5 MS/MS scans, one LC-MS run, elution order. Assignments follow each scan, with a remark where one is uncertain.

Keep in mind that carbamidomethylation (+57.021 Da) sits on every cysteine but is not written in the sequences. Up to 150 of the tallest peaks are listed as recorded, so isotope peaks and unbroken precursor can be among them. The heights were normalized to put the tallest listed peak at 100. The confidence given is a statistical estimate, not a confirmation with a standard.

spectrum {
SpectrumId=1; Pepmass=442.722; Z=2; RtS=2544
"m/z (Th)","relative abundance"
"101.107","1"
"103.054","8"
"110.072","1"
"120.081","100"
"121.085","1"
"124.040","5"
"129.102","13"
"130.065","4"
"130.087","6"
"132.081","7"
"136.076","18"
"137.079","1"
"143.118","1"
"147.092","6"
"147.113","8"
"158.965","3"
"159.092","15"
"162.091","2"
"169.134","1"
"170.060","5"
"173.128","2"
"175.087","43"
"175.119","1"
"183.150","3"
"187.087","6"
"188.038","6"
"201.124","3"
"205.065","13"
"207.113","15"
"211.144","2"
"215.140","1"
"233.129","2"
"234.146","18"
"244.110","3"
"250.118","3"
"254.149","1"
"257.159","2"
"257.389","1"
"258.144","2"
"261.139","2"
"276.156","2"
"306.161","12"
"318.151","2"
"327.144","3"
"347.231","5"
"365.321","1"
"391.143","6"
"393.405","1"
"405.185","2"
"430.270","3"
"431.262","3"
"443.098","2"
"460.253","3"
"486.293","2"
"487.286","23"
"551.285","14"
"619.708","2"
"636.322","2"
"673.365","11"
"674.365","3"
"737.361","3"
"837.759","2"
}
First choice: FWGM[+15.9949]ISK
How sure: 0.85
Alternatives: none of these (confidence 0.15)
Monoisotopic mass: 883.4262 Da; Explained intensity: 60%; From protein: ABC transporter permease (HMPREF9195_00120, A0AA87NNZ7)
Peak assignments: 120.081 Imm-F, 487.286 y5-CH4SO+, 234.146 y2+, 159.092 Imm-W, 551.285 y5+, 129.102 y1-H2O+, 205.065 internal GM[+15.9949], 306.161 a2+, 673.365 y6-CH4SO+, 147.113 y1+, 130.087 y1-NH3+, 391.143 internal WGM[+15.9949], 347.231 y3+, 737.361 y6+, 244.110 internal WG, 201.124 internal IS, 674.365 y6-CH4SO+ iso1, 430.270 y4-CH4SO+, 173.128 internal IS-CO, 318.151 internal GM[+15.9949]I, 101.107 Imm-K, 121.085 Imm-F iso1

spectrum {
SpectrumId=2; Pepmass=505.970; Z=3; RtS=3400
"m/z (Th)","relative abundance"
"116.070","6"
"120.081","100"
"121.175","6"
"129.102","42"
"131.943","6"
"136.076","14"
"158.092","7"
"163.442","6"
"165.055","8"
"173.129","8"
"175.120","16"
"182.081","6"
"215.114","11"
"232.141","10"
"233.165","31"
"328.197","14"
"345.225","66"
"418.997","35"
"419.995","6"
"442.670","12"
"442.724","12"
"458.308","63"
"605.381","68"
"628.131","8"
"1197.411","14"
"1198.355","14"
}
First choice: EKKPLDSLFILGR
How sure: 0.90
Monoisotopic mass: 1514.8821 Da; Explained intensity: 60%; From protein: Tetratricopeptide repeat protein (HMPREF9195_01598, A0AA87NR04)
Peak assignments: 120.081 Imm-F, 605.381 y5+, 345.225 y3+, 458.308 y4+, 175.120 y1+, 328.197 y3-NH3+, 215.114 y2-NH3+, 232.141 y2+, 158.092 y1-NH3+

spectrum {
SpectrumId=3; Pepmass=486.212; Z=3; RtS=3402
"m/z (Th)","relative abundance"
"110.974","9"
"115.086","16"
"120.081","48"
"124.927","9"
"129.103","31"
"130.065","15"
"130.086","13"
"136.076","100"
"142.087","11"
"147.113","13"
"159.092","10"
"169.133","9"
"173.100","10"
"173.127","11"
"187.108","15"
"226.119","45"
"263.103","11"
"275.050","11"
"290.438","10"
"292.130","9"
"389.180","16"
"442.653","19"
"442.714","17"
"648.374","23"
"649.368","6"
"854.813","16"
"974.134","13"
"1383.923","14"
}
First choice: no confident match

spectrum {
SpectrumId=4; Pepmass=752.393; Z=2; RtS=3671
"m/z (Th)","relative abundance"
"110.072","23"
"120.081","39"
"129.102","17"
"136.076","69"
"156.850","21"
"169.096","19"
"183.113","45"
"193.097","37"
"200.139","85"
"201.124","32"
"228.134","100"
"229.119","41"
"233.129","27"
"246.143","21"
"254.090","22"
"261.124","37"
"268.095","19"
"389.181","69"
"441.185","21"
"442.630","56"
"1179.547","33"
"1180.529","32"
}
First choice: no reliable match

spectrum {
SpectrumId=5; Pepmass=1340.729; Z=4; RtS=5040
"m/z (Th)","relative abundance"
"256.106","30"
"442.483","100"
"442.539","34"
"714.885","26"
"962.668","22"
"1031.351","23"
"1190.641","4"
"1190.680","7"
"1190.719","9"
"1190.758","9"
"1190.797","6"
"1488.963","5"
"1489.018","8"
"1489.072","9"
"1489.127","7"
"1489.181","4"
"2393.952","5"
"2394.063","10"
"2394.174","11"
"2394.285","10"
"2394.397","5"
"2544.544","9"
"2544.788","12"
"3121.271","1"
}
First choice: none found

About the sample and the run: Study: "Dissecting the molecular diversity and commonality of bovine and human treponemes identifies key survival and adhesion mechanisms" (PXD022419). Recorded for this sample: material: cell pellet. Enzymatic digestion was performed using trypsin. The instrument was Q Exactive.